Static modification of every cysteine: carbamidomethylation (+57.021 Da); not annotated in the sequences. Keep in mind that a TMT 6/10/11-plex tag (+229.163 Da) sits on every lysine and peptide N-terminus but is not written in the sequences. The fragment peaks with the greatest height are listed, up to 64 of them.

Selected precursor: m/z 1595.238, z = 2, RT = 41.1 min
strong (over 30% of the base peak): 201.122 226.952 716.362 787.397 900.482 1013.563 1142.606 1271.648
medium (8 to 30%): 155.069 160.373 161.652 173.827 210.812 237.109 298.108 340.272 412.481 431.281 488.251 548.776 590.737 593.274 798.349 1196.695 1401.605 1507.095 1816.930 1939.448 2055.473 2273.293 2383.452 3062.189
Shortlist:
#1 EELDAIIEEVDEDGSGTIDFEEFLVM[+15.9949] - very likely, 90%
Modifications: oxidation on M26; Monoisotopic mass: 3188.4685 Da; Bonds covered: 7 of 25; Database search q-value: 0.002; Measured neutral mass: 3188.461 Da
Peak assignments:
ion	m/z
y2-CH4SO	201.122
b2	488.251
b4	716.362
b5	787.397
b6	900.482
b7	1013.563
b8	1142.606
b9	1271.648

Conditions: Proteins were proteolysed with trypsin. The fragments were produced by HCD.